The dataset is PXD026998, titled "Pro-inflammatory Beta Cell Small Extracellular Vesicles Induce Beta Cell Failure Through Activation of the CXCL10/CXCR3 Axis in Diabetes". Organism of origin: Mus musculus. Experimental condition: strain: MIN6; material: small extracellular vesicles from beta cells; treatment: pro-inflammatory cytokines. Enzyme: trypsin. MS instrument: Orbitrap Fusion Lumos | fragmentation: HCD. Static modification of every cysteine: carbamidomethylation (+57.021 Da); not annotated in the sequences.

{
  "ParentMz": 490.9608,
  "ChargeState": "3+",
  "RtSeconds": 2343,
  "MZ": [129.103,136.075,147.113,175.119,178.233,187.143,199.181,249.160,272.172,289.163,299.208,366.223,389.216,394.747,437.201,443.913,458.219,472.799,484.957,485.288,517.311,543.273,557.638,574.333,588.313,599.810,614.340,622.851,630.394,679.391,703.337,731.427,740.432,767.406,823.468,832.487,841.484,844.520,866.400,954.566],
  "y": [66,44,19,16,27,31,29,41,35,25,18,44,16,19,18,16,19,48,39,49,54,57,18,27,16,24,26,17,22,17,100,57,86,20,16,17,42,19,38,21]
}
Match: LIREIDTLKQNK [0.99]
Mods: none
Precursor mass error: +2.7 ppm
Backbone bonds with an ion: 7 of 11
Source protein: Guanylate-binding protein 2 (Gbp2, Q9Z0E6)
Organism: Mus musculus
Precursor neutral mass: 1469.861 Da
Identified fragments:
mz,ion
129.103,y1-H2O+
147.113,y1+
199.181,a2+
366.223,y6++
389.216,y3+
484.957,p-H2O+++
485.288,p-NH3+++
517.311,y4+
614.340,y10-NH3++
622.851,y10++
630.394,y5+
679.391,y11++
740.432,b6+
823.468,b7-H2O+
841.484,b7+
954.566,b8+